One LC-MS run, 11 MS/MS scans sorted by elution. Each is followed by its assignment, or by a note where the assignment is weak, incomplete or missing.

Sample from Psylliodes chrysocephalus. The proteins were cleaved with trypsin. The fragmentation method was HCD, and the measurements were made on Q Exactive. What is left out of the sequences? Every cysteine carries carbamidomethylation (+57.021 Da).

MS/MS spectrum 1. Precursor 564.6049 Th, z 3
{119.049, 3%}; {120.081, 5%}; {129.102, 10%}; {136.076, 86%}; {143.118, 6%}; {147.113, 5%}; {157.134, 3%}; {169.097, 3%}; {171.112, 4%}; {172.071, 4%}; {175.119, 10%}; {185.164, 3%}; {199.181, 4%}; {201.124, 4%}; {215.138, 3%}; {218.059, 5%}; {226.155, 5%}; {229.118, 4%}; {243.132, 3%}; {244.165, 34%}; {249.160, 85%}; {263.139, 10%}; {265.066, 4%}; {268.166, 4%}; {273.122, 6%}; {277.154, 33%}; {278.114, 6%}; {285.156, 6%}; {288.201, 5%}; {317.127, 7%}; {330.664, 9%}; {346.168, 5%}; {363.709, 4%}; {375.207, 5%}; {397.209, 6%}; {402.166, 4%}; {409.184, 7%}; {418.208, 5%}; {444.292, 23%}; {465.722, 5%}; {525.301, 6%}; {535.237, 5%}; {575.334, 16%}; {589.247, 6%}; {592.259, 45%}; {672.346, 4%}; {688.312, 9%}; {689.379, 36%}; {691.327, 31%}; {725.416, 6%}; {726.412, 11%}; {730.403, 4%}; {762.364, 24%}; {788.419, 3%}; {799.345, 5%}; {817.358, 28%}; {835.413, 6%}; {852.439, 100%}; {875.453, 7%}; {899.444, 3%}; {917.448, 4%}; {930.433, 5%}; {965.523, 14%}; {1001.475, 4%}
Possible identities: no peptide assigned

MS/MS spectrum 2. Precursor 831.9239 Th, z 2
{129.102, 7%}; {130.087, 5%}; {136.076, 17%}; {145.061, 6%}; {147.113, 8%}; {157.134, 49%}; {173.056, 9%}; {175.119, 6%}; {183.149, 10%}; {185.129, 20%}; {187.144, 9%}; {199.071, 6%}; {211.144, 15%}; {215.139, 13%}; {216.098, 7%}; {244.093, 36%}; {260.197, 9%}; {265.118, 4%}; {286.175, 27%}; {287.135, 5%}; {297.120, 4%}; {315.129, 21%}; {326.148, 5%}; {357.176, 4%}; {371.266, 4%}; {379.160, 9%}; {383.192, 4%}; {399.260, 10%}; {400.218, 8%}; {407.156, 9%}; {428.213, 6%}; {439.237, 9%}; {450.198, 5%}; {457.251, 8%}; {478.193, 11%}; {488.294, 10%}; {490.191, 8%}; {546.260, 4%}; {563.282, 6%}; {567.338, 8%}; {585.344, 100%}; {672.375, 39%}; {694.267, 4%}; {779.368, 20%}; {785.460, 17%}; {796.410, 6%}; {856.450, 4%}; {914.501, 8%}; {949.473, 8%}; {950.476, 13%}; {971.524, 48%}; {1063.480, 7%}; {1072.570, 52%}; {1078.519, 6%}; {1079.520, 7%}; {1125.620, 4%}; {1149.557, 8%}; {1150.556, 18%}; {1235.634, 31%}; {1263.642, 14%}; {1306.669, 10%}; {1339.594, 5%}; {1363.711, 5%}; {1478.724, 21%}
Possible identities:
1. ALN(deam)GAYTGEISPPMLK: almost certain, 99%
Protein match: Triosephosphate isomerase (PSYICH_LOCUS10982, A0A9P0GCX0); Stretches of unproven order: N3-G4, P13-M14
Peak labels: 585.34: y5, 1072.57: y10, 157.13: a2, 971.52: y9, 672.38: y6, 244.09: int N(deam)GA, 1235.63: y11, 1478.72: y14, 185.13: b2, 136.08: imm Y, 785.46: y7, 1306.67: y12, 488.29: y4, 173.06: int N(deam)G, 260.20: y2, 407.16: int N(deam)GAY, 439.24: int PPML, 400.22: a5, 147.11: y1, 914.50: y8, 129.10: y1-H2O, 428.21: b5, 796.41: y15++, 145.06: int N(deam)G-CO, 130.09: y1-NH3, 357.18: b4, 265.12: int YT

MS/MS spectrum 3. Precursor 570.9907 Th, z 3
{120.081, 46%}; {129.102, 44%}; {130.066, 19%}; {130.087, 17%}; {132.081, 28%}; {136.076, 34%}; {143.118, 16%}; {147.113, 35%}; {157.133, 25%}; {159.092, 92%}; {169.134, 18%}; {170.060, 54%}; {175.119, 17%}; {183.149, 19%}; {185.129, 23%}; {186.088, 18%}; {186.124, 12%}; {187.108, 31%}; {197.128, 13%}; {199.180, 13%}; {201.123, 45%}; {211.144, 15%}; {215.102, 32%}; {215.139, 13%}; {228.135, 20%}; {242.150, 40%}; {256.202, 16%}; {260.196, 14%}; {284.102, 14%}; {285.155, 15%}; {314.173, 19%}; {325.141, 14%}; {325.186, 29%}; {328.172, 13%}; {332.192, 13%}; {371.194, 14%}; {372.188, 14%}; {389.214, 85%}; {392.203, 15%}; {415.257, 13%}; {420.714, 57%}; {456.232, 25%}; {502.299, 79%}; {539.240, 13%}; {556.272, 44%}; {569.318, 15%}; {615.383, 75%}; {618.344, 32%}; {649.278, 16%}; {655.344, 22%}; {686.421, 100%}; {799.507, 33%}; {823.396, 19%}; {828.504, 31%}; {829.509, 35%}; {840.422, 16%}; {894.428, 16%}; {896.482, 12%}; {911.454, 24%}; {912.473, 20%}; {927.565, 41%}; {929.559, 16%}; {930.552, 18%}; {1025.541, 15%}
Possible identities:
1. LQEANVQGALALIGNAK via the M+1 peak: almost certain, 99%
Protein match: Laminin subunit beta-1 (PSYICH_LOCUS4601, A0A9P0CS25); Stretches of unproven order: L1-Q2, A4-N5, N15-A16
Peak labels: 686.42: y7, 389.21: y4, 502.30: y5, 615.38: y6, 201.12: y2-NH3, 556.27: b5, 129.10: y1-H2O, 927.57: y10, 242.15: b2, 147.11: y1, 799.51: y8, 157.13: int AL-CO, 911.45: b9, 185.13: int AL, 655.34: b6, 228.14: int VQ, 823.40: b8-NH3, 186.09: int AN, 130.09: y1-NH3, 894.43: b9-NH3, 840.42: b8, 285.16: int ANV, 371.19: b3, 372.19: y4-NH3, 539.24: b5-NH3, 332.19: y3

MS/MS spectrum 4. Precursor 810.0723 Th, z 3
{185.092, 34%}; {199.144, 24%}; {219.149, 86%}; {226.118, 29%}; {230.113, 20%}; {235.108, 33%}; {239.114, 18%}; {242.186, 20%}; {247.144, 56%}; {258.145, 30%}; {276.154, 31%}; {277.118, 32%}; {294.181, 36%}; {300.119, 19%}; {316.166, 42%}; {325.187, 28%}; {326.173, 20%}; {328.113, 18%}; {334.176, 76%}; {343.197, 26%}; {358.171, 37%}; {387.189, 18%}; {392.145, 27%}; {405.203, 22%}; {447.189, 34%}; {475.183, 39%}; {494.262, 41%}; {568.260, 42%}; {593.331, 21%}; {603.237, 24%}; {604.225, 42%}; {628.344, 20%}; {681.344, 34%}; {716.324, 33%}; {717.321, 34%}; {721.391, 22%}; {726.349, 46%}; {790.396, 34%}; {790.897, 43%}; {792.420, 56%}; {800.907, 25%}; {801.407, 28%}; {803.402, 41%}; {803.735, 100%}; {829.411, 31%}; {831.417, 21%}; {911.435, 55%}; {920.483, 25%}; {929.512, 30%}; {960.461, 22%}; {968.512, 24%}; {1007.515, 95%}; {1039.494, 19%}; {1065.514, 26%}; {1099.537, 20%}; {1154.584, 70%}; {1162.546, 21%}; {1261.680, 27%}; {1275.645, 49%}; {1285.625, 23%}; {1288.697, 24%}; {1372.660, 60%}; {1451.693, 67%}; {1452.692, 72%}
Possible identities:
1. QTDFEIIKPSDLQTEIYEEK via the M+2 peak: highly likely, 90%
Protein match: Ig-like domain-containing protein (PSYICH_LOCUS13317, A0A9P0D3B4); Stretches of unproven order: Q1-T2, D3-I7, P9-L12, T14-E15, Y17-E18, E19-K20
Peak labels: 803.74: p-NH3+++, 1452.69: y12 iso1, 1451.69: y12, 911.44: y7, 726.35: y12++, 790.90: y13++ iso1, 568.26: y4, 604.23: b5-NH3, 803.40: p-H2O+++, 475.18: b4-NH3, 681.34: y5, 717.32: b6-H2O iso1, 790.40: y13++, 716.32: b6-H2O, 829.41: b7-H2O, 276.15: y2, 258.15: y2-H2O, 325.19: int LQT-H2O, 392.15: int DFE, 343.20: int LQT, 603.24: b5-H2O, 230.11: b2, 1039.49: y8, 300.12: int PSD, 387.19: y3-H2O, 328.11: b3-NH3

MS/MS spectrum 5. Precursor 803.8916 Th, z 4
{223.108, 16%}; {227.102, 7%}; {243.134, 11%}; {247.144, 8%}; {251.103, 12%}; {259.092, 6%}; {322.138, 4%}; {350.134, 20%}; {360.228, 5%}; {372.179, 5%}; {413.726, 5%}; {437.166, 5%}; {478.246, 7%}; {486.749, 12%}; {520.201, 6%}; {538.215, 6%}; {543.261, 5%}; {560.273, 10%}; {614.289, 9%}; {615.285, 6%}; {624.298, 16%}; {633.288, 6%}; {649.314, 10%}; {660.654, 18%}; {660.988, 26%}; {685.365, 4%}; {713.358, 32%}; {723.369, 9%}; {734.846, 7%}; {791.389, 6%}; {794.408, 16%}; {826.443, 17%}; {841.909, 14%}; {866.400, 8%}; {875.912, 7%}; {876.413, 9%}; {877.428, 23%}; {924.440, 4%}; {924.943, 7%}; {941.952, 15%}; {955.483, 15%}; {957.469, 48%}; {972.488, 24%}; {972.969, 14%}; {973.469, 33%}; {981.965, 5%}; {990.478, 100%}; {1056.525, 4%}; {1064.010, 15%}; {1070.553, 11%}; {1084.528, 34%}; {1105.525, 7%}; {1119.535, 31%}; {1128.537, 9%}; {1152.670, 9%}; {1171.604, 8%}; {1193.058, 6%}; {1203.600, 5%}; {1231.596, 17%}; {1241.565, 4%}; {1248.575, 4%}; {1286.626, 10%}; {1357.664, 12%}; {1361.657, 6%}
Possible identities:
1. ARGEEAVLEEFPEATIFRPSDVYGQEDR via the M+2 peak: highly likely, 90%
Protein match: NADH dehydrogenase [ubiquinone] 1 alpha subcomplex subunit 9, mitochondrial (PSYICH_LOCUS11014, A0A9P0GI26); Stretches of unproven order: A1-A6, F17-D21, V22-R28
Peak labels: 990.48: y17++, 1084.53: b10, 713.36: b7, 1119.54: y19-H2O++, 660.99: y17+++ iso1, 877.43: y15++, 660.65: y17+++, 826.44: b8, 1231.60: b11, 941.95: y16++, 1064.01: y18++, 955.48: b9, 841.91: y14++, 243.13: int LE, 614.29: b6, 1128.54: y19++, 866.40: y7, 478.25: b9++, 734.85: y12++, 227.10: int PE, 259.09: int EE, 791.39: y13++, 1193.06: y20++, 1203.60: a11, 413.73: b8++, 372.18: int LEE, 981.97: y17-NH3++, 685.37: a7

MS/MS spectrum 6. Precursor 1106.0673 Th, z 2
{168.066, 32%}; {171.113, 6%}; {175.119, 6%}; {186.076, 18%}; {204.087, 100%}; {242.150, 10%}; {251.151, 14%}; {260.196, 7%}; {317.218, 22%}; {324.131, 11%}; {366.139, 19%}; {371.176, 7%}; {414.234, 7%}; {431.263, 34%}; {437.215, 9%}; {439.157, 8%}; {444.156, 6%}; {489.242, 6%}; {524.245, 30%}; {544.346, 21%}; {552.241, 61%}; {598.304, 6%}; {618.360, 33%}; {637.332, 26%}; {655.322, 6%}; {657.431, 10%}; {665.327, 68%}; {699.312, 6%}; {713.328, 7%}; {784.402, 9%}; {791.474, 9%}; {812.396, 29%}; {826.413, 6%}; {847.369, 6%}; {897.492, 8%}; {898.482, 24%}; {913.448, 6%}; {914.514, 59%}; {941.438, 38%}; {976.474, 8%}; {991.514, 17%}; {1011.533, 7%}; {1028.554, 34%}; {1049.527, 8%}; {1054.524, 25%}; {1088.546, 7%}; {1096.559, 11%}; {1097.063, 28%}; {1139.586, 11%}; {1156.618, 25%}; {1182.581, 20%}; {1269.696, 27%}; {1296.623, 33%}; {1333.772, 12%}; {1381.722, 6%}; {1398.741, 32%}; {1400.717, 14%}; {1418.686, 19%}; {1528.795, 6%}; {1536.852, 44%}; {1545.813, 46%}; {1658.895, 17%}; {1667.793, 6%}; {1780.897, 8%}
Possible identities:
1. IDGEHLFELQNPCLLNGLK via the M+1 peak: almost certain, 99%
Protein match: Uncharacterized protein (PSYICH_LOCUS2959, A0A9P0G473); Stretches of unproven order: I1-D2, G3-E4, P12-C13, L18-K19
Peak labels: 665.33: b6, 552.24: b5, 914.51: y8, 1545.81: y13, 941.44: b8, 431.26: y4, 1028.55: y9, 1296.62: b11, 1398.74: y12, 524.25: a5, 812.40: b7, 1097.06: p-NH3++, 1269.70: y11, 637.33: a6, 1054.52: b9, 1156.62: y10, 898.48: y15++, 317.22: y3, 544.35: y5, 1182.58: b10, 1658.90: y14, 991.51: y17++, 251.15: int HL, 1096.56: p-H2O++, 324.13: int GEH, 1139.59: y10-NH3, 242.15: int LQ, 657.43: y6, 784.40: a7, 437.22: int GEHL, 439.16: int DGEH, 897.49: y8-NH3, 414.23: y4-NH3, 260.20: y2, 371.18: int PCL, 1011.53: y9-NH3, 1528.80: y13-NH3, 171.11: int GL, 655.32: int PCLLNG, 913.45: a8, 1381.72: y12-NH3, 598.30: int PCLLN

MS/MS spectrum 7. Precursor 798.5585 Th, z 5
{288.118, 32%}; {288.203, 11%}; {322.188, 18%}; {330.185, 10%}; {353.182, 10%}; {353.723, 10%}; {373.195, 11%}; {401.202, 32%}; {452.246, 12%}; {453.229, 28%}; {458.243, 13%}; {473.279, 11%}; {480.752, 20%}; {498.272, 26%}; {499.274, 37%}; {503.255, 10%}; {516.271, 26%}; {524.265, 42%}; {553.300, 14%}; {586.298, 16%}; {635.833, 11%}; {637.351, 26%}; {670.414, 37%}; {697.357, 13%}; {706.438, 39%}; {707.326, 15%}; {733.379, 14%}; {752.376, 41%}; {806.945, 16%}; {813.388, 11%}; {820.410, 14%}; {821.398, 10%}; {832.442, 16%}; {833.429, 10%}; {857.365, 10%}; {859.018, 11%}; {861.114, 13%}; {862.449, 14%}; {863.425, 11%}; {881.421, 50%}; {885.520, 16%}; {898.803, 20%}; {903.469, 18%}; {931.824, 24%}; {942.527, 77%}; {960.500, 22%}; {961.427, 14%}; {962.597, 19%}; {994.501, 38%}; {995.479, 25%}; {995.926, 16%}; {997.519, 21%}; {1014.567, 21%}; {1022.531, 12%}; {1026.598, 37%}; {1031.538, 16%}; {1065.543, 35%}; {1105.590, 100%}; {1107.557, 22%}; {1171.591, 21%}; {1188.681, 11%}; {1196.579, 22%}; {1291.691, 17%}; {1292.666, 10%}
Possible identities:
1. MGAISQSNINFCGSHCGVSIGEDGPSQMALEDLAMFR via the M+2 peak: more likely than not, 75%
2. MGAISQSNIN(deam)FCGSHCGVSIGEDGPSQMALEDLAMFR via the M+1 peak: less likely, 5%
3. MGAISQSN(deam)INFCGSHCGVSIGEDGPSQMALEDLAMFR via the M+1 peak: less likely, 5%
Protein match: transketolase (PSYICH_LOCUS14143, A0A9P0DD90)
Peak labels under the best match: 881.42: y7, 524.27: y4, 752.38: y6, 994.50: y8, 1065.54: y9, 453.23: y3, 637.35: y5, 1196.58: y10, 322.19: y2, 995.93: b19-NH3++, 373.20: b4

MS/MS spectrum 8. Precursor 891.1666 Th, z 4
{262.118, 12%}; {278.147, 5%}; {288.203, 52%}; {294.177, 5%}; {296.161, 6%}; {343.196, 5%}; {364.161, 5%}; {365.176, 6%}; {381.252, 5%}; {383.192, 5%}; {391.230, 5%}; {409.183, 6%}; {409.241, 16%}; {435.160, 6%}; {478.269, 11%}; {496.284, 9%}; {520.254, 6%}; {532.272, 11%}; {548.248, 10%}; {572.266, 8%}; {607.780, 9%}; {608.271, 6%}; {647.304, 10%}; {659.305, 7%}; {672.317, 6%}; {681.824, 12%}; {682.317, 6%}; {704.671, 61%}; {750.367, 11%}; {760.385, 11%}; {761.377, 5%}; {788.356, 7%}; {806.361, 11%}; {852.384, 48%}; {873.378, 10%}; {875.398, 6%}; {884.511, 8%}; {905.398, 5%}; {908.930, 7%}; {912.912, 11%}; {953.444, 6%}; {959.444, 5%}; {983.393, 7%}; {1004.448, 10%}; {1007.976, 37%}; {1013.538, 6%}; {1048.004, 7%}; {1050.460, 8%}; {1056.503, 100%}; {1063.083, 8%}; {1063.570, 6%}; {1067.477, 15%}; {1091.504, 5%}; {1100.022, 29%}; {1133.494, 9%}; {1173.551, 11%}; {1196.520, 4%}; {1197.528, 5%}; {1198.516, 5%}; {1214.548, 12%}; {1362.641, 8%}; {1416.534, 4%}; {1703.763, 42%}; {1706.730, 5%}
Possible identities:
1. TIQNDSFFNFFSPPTIPEDTKEEDLDEDLR via the M+2 peak: almost certain, 99%
Protein match: Nucleosome assembly protein 1-like 1 (PSYICH_LOCUS3152, A0A9P0G8K8); Stretches of unproven order: T1-Q3, N4-D5, P17-D19, T20-K21, E27-D28, L29-R30
Peak labels: 1056.50: y18++, 704.67: y18+++, 288.20: y2, 852.38: y14++, 1703.76: y14, 1007.98: y17++, 1100.02: y19++, 1067.48: b9, 262.12: int FN, 1214.55: b10, 681.82: y11++, 760.39: y6, 1173.55: y20++, 532.27: y4, 806.36: b7, 1004.45: y8, 647.30: y5, 1133.49: y9, 1362.64: y11, 1050.46: b9-NH3, 572.27: b5, 908.93: y15++, 1048.00: y18-NH3++, 788.36: b7-H2O, 659.31: b6, 875.40: y7, 953.44: b8, 296.16: int PPT, 672.32: y17+++, 383.19: int SPPT, 1197.53: b10-NH3, 959.44: y16++, 343.20: b3, 1091.50: y19-NH3++

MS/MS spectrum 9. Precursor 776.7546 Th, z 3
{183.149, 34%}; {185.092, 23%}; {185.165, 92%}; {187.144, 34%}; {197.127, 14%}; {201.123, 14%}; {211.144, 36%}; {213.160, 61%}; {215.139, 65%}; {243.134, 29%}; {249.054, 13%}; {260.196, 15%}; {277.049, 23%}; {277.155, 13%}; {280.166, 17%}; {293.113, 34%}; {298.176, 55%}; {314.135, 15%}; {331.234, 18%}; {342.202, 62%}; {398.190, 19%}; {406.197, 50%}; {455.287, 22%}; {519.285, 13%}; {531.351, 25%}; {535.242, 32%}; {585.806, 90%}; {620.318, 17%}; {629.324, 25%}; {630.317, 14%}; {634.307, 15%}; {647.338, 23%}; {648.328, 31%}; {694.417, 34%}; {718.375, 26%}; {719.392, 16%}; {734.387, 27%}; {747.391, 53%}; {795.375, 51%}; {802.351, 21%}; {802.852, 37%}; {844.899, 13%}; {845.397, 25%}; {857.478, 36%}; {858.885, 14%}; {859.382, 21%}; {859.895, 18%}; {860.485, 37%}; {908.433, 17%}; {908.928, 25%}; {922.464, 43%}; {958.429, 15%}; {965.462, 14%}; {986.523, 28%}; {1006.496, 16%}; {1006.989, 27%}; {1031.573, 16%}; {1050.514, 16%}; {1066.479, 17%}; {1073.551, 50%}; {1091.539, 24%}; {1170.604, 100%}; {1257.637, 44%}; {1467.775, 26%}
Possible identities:
1. LVEIYELPLSPSEYYSLALK via the M+1 peak: almost certain, 99%
Protein match: pseudouridine 5'-phosphatase (PSYICH_LOCUS3958, A0A9P0G553); Stretches of unproven order: L1-V2, Y5-E6, P8-L9, S16-L17, L19-K20
Peak labels: 1170.60: y10, 185.17: a2, 585.81: y10++, 215.14: int EI-CO, 342.20: b3, 213.16: b2, 298.18: int PLS, 747.39: b6, 1073.55: y9, 406.20: int EIY, 1257.64: y11, 860.49: b7, 857.48: y7, 211.14: int LP, 183.15: int LP-CO, 293.11: int YE, 694.42: y6, 535.24: int EIYE, 243.13: int EI, 986.52: y8, 734.39: y13++, 1467.78: y13, 629.32: y11++, 531.35: y5, 185.09: int SP, 455.29: b4, 331.23: y3, 280.17: int PLS-H2O, 620.32: y11-H2O++, 260.20: y2, 314.14: int PSE, 201.12: int LS, 519.29: int IYEL, 277.16: int IY

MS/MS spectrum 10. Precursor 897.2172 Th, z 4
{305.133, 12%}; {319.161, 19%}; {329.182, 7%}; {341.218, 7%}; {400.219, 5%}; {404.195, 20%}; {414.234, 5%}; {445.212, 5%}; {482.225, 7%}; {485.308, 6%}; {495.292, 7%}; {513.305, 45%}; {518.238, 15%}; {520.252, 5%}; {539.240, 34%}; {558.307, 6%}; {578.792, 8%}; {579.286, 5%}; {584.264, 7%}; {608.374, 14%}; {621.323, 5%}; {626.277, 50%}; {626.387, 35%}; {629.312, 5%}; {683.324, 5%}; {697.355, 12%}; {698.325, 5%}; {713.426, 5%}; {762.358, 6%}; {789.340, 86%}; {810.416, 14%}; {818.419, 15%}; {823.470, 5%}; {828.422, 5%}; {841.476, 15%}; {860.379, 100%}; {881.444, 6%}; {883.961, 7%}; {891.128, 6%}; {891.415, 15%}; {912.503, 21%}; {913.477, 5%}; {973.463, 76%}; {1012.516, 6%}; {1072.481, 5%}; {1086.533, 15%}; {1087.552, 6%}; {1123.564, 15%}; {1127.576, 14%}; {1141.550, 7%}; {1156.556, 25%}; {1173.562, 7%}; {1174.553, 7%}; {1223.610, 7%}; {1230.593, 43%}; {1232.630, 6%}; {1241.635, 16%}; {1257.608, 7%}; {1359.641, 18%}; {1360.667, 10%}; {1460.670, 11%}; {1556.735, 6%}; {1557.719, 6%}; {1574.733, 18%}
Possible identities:
1. ALTQVLSQANTGGVETTLLLNTEGSLLAYSGYGDK via the M+1 peak: almost certain, 98%
Protein match: Ragulator complex protein LAMTOR2 homolog (PSYICH_LOCUS5739, A0A9P0CS58); Stretches of unproven order: A1-Q4, N10-G13, V14-L20, N21-T22, G24-S25, G33-K35
Peak labels: 860.38: y8, 789.34: y7, 973.46: y9, 626.28: y6, 513.31: b5, 1230.59: y12, 626.39: b6, 539.24: y5, 1156.56: y11-NH3, 912.50: b9, 319.16: y3, 1359.64: y13, 1574.73: y15, 1241.64: b13, 841.48: b8, 1086.53: y10, 608.37: b6-H2O, 305.13: y6-NH3++, 482.23: y4, 495.29: b5-H2O, 329.18: int TQV, 341.22: int QVL, 1557.72: y15-NH3, 1556.74: y15-H2O, 485.31: a5, 823.47: b8-H2O, 400.22: int LSQA, 414.23: b4, 713.43: b7

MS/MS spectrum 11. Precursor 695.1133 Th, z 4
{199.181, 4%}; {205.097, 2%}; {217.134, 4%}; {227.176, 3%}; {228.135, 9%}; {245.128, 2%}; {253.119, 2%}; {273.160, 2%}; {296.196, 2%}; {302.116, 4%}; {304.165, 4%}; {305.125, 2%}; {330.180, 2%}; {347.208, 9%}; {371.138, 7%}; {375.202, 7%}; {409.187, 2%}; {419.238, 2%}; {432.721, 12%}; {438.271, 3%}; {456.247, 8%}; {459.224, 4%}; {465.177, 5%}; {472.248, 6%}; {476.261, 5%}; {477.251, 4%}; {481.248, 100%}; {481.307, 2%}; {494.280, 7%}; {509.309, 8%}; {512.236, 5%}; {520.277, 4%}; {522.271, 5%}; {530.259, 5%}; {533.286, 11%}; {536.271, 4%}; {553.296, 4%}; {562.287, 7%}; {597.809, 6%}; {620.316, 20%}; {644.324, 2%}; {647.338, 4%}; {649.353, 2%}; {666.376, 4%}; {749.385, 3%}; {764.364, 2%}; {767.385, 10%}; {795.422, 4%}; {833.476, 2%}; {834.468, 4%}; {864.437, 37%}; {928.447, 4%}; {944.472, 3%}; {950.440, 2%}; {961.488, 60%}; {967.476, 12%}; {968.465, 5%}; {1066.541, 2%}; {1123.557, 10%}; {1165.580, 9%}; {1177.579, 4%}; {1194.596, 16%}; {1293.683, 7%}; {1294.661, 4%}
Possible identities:
1. ILDNPLEGDVGAVFGLGFPPFSGGPFR via the M+2 peak: almost certain, 99%
Protein match: Trifunctional enzyme subunit alpha, mitochondrial (PSYICH_LOCUS4018, A0A9P0CMP8); Stretches of unproven order: D3-N4, G8-D9, F14-L16, G17-F18, P25-R27
Peak labels: 481.25: y9++, 961.49: y9, 864.44: y8, 620.32: y6, 1194.60: b12, 967.48: b9, 432.72: y8++, 533.29: y5, 767.39: y7, 1123.56: b11, 228.14: int VGA, 1165.58: y11, 456.25: b4, 1293.68: b13, 375.20: int GAVF, 472.25: y9-H2O++, 512.24: int PLEGD, 476.26: y4, 553.30: b5, 795.42: b7, 666.38: b6, 199.18: a2, 536.27: b5-NH3, 304.17: int VFG, 217.13: int FP-CO, 1177.58: b12-NH3, 749.39: y7-H2O, 227.18: b2, 944.47: y9-NH3, 205.10: int FG, 950.44: b9-NH3, 649.35: b6-NH3, 1066.54: b10, 419.24: y3, 245.13: int FP